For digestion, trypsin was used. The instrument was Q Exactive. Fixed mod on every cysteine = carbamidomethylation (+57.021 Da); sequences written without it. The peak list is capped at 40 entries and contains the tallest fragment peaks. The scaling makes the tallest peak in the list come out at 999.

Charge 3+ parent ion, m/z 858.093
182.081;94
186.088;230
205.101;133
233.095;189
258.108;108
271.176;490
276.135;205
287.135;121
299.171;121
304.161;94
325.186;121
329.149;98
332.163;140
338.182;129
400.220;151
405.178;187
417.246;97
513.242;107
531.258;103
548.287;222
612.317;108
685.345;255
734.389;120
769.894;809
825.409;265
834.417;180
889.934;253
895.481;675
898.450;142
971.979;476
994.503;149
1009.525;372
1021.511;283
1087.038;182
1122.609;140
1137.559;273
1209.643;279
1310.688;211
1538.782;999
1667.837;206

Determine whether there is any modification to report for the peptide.
No modification to report.

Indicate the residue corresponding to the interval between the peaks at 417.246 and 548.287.
Gap 131.041: methionine (M), residue mass 131.040.

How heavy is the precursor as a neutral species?
Mass (neutral) 2571.257 Da, computed as (m/z − 1.00728) × 3.

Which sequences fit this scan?
GAGITMVFQEPMTSLNPLHMIER, 0.99

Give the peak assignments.
b3 186.088
TM-CO internal 205.101
TM internal 233.095
QE internal 258.108
a4 271.176
FQ internal 276.135
y2-NH3 287.135
b4 299.171
y2 304.161
LNP internal 325.186
TMV internal 332.163
b5 400.220
FQE internal 405.178
y3 417.246
b6 531.258
y4 548.287
b7-H2O 612.317
y5 685.345
y13^2 769.894
y14-H2O^2 825.409
y14^2 834.417
y15-NH3^2 889.934
y7 895.481
y15^2 898.450
y16^2 971.979
y8 1009.525
y17^2 1021.511
y18^2 1087.038
y9 1122.609
y19^2 1137.559
y10 1209.643
y11 1310.688
y13 1538.782
y14 1667.837